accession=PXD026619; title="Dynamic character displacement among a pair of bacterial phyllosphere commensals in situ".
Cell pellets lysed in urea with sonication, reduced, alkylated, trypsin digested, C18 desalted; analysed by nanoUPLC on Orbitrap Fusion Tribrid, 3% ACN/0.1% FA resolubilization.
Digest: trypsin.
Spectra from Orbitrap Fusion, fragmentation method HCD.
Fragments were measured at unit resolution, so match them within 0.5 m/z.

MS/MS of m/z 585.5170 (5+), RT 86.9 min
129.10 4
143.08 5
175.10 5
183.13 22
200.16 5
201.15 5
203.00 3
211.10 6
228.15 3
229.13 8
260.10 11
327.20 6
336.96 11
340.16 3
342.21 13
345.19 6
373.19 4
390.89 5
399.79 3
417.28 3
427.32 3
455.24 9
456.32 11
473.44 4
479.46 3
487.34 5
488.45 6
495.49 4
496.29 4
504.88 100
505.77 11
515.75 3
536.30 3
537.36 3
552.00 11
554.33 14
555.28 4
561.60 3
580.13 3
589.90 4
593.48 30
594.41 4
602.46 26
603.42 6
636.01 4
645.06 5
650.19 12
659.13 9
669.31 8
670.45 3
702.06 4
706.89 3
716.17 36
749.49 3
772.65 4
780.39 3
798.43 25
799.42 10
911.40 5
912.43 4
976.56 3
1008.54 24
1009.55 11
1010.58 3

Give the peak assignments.
- y1 +R, 175.10
- y3 +LE, 417.28
- y4 +H, 554.33
- y5 +D, 669.31
- y6 +E, 798.43
- y7^2 +I, 456.32
- y8 +P, 1008.54
- y8^2, 504.88
- b2 +LD, 229.13
- b3 +L, 342.21
- b4 +L, 455.24
- b9^2, 487.34
- b10^2 +E, 552.00
- b11^2 +T, 602.46
- b12^2 +I, 659.13
- b13^2 +N, 716.17
- b14^2 +L, 772.65
- y4-18, 536.30
- y6-18, 780.39
- b2-18, 211.10
- b11-18^2, 593.48
- a2, 201.15
- a4, 427.32
- y4 iso1, 555.28
- y5 iso1, 670.45
- y6 iso1, 799.42
- y8 iso1, 1009.55

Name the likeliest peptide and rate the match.
LDLLKPHGVETINLSDGIPIEDHLER
Match confidence: 99%
Lower-ranked matches: none

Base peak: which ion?
Ion y8^2 is the peak at m/z 504.88: the last 8 residues (PIEDHLER), charge 2+.

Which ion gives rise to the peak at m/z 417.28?
m/z 417.28 is labelled y3, which refers to the last 3 residues (LER), charge 1+.

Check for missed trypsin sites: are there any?
The peptide contains none.